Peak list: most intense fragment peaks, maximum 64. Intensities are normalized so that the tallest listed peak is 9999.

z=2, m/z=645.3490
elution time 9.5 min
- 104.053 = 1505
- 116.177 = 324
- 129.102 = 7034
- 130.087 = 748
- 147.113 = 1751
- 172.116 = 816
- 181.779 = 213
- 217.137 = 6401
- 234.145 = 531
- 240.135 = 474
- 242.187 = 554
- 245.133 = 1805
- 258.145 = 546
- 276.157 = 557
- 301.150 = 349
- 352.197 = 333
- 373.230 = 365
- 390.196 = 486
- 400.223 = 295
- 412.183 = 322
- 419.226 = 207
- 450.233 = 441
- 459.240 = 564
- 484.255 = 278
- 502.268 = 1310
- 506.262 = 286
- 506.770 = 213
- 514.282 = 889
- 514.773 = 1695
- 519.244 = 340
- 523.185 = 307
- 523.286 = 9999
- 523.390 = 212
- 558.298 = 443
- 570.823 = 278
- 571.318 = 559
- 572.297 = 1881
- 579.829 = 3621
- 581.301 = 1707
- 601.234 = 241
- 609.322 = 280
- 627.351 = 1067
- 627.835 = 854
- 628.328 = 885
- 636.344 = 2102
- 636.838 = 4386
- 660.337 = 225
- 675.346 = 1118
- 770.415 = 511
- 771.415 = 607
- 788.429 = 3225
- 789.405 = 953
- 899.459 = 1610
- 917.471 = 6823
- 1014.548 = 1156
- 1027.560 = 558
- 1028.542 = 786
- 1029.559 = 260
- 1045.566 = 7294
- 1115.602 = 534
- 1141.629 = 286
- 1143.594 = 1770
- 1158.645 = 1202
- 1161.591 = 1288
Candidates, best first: {"MLKELRENEK": "confident"}
Modifications: none
Calculated monoisotopic mass: 1288.6809 Da
Precursor mass error: +2.0 ppm
Intensity explained: 84%
Bond coverage: 9 of 9
Source protein: Large ribosomal subunit protein eL19 (rpl19e, Q6LXD5)
Position in protein: 104-113
Protein's organism: Methanococcus maripaludis
Fragment ions:
- 104.053 = 1505 "M immonium"
- 116.177 = 324 "?"
- 129.102 = 7034 "y1-H2O"
- 130.087 = 748 "y1-NH3"
- 147.113 = 1751 "y1"
- 172.116 = 816 "?"
- 181.779 = 213 "?"
- 217.137 = 6401 "a2"
- 234.145 = 531 "?"
- 240.135 = 474 "?"
- 242.187 = 554 "internal LK"
- 245.133 = 1805 "b2"
- 258.145 = 546 "y2-H2O"
- 276.157 = 557 "y2"
- 301.150 = 349 "?"
- 352.197 = 333 "?"
- 373.230 = 365 "b3"
- 390.196 = 486 "y3"
- 400.223 = 295 "?"
- 412.183 = 322 "?"
- 419.226 = 207 "?"
- 450.233 = 441 "y7-H2O(2+)"
- 459.240 = 564 "y7(2+)"
- 484.255 = 278 "b4-H2O"
- 502.268 = 1310 "b4"
- 506.262 = 286 "?"
- 506.770 = 213 "?"
- 514.282 = 889 "y8-H2O(2+)"
- 514.773 = 1695 "y8-NH3(2+)"
- 519.244 = 340 "y4"
- 523.185 = 307 "?"
- 523.286 = 9999 "y8(2+)"
- 523.390 = 212 "?"
- 558.298 = 443 "?"
- 570.823 = 278 "y9-H2O(2+)"
- 571.318 = 559 "y9-NH3(2+)"
- 572.297 = 1881 "b9(2+)"
- 579.829 = 3621 "y9(2+)"
- 581.301 = 1707 "?"
- 601.234 = 241 "?"
- 609.322 = 280 "?"
- 627.351 = 1067 "?"
- 627.835 = 854 "?"
- 628.328 = 885 "?"
- 636.344 = 2102 "prec-H2O(2+)"
- 636.838 = 4386 "prec-NH3(2+)"
- 660.337 = 225 "?"
- 675.346 = 1118 "y5"
- 770.415 = 511 "y6-H2O"
- 771.415 = 607 "?"
- 788.429 = 3225 "y6"
- 789.405 = 953 "?"
- 899.459 = 1610 "y7-H2O"
- 917.471 = 6823 "y7"
- 1014.548 = 1156 "b8"
- 1027.560 = 558 "y8-H2O"
- 1028.542 = 786 "y8-NH3"
- 1029.559 = 260 "?"
- 1045.566 = 7294 "y8"
- 1115.602 = 534 "?"
- 1141.629 = 286 "y9-NH3"
- 1143.594 = 1770 "b9"
- 1158.645 = 1202 "y9"
- 1161.591 = 1288 "?"

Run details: Species in the dataset: Nitratidesulfovibrio vulgaris str. Hildenborough and Methanococcus maripaludis S2. Sample conditions: treatment: monoculture; material: whole cells; medium: CCMA medium, anaerobic, 37 °C; time: stationary phase. Proteins were cut into peptides with trypsin. Measured on Orbitrap Exploris 480 (HCD).